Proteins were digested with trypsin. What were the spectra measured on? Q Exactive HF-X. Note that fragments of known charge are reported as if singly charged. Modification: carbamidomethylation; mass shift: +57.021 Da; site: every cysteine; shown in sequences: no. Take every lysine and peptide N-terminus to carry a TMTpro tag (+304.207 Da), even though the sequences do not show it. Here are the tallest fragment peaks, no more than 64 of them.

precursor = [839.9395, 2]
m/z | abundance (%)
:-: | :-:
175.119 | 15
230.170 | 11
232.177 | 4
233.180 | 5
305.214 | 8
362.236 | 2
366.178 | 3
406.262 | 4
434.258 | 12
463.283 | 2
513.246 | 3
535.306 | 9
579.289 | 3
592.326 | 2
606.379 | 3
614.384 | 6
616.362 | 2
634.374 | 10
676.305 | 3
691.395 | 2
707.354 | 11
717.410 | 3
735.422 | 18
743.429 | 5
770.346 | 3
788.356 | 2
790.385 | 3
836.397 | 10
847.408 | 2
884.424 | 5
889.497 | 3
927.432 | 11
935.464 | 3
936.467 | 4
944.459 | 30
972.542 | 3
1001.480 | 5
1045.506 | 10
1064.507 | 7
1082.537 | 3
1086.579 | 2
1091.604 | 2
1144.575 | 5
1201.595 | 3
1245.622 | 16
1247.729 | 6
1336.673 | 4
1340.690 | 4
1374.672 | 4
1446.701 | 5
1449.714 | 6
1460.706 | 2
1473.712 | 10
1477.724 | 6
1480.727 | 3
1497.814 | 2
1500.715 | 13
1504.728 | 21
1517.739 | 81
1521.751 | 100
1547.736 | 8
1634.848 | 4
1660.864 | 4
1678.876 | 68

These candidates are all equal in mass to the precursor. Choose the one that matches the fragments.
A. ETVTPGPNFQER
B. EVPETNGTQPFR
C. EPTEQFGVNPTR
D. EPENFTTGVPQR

ETVTPGPNFQER, candidate A. Series b and y, matched ions: 13 for A, 3 for B, 3 for C and 3 for D.

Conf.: near certain, 99%
Interpreted peaks: 175.12: y1, 579.29: y4, 790.39: y6, 847.41: y7, 944.46: y8, 1045.51: y9, 1144.58: y10, 1245.62: y11, 434.26: b1, 535.31: b2, 634.37: b3, 735.42: b4, 889.50: b6, 676.31: y5-NH3, 927.43: y8-NH3, 616.36: b3-H2O, 717.41: b4-H2O, 406.26: a1, 606.38: a3, 1678.88: p, 366.18: int PGPN, 513.25: int PGPNF, 305.21: whole tag